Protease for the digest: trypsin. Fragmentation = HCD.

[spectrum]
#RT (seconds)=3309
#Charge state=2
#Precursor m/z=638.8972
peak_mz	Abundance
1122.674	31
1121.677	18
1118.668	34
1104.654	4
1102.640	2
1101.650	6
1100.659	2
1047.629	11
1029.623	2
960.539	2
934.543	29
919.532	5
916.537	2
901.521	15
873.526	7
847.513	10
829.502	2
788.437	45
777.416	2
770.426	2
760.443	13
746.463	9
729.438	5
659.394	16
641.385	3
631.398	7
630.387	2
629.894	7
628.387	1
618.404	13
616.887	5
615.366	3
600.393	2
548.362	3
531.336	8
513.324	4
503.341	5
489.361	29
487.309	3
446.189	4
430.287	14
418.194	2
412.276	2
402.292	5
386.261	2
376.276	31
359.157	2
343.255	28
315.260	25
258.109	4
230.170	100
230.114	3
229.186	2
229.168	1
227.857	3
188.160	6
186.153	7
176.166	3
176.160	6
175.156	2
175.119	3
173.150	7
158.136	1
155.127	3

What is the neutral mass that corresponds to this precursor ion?
1275.780 Da; that is (m/z − 1.00728) times 2.

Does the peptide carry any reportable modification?
Yes. Modification entry: a TMT 6/10/11-plex tag on the N-terminus and a TMT 6/10/11-plex tag on K7.

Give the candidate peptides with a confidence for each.
[TMT6plex]-LSTQEIK[TMT6plex], probability 0.99

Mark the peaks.
y1 376.276, y2 489.361, y3 618.404, y4 746.463, y5 847.513, y6 934.543, b1 343.255, b2 430.287, b3 531.336, b4 659.394, b5 788.437, b6 901.521, y3-H2O 600.393, y4-NH3 729.438, y5-H2O 829.502, y6-H2O 916.537, b2-H2O 412.276, b3-H2O 513.324, b4-H2O 641.385, b5-H2O 770.426, a1 315.260, a2 402.292, a3 503.341, a4 631.398, a5 760.443, a6 873.526, p-H2O^2+ 629.894, p-NH3^2+ 630.387, internal TQ 230.114, internal QE 258.109, internal TQE 359.157, internal STQE 446.189, whole tag 230.170

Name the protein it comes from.
Cytochrome c oxidase subunit 4 (COX4, Q9VIQ8), residues 86 to 92.